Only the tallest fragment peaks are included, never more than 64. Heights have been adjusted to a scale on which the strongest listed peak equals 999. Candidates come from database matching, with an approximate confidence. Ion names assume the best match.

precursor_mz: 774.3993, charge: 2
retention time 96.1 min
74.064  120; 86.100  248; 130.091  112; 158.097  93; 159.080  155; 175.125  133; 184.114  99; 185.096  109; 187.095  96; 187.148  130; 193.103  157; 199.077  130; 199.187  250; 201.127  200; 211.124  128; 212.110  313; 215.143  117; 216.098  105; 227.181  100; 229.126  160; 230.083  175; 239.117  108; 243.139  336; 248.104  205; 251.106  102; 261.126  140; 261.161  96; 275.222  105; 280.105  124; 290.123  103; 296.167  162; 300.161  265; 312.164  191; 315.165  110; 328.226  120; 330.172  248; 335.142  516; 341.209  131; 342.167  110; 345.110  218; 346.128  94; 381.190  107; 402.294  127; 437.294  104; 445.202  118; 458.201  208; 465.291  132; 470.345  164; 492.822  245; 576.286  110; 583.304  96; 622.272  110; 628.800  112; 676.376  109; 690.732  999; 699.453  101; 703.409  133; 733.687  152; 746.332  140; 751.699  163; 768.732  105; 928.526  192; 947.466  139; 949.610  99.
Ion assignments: {"175.125": "y1 +R", "947.466": "y8", "159.080": "b2 +AS", "158.097": "y1-NH3", "583.304": "b6-H2O"}
Candidate: ASIDTLDLAAWSER (prob. 60%)

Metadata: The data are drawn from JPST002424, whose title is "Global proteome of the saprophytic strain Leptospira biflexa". Sample conditions: organism: Leptospira biflexa; strain: serovar Patoc strain Patoc 1 (Paris); fraction: gel section 9. Digestion: trypsin. These spectra were measured on Q Exactive.